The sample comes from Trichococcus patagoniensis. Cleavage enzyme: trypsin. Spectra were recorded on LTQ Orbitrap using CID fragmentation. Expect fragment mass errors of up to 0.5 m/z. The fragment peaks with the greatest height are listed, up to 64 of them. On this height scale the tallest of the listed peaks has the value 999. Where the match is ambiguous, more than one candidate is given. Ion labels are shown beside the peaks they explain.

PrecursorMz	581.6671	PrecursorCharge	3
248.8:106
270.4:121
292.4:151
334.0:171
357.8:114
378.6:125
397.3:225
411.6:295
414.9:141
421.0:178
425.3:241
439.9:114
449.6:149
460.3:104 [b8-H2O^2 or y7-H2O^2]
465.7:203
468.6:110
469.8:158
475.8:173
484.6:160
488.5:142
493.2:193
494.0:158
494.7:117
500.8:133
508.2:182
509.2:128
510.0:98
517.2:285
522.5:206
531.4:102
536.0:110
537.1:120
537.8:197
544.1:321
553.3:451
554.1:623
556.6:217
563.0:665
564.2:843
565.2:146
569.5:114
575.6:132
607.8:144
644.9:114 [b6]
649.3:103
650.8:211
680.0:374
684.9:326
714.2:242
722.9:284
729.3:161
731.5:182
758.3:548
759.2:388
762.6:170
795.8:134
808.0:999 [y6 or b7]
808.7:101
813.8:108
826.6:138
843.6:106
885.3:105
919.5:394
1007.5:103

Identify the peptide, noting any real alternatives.
KVFVGLYEKDLIYR
Confidence: 95%

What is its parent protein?
Valine--tRNA ligase (valS, A0A2T5IR62), residues 160 to 173.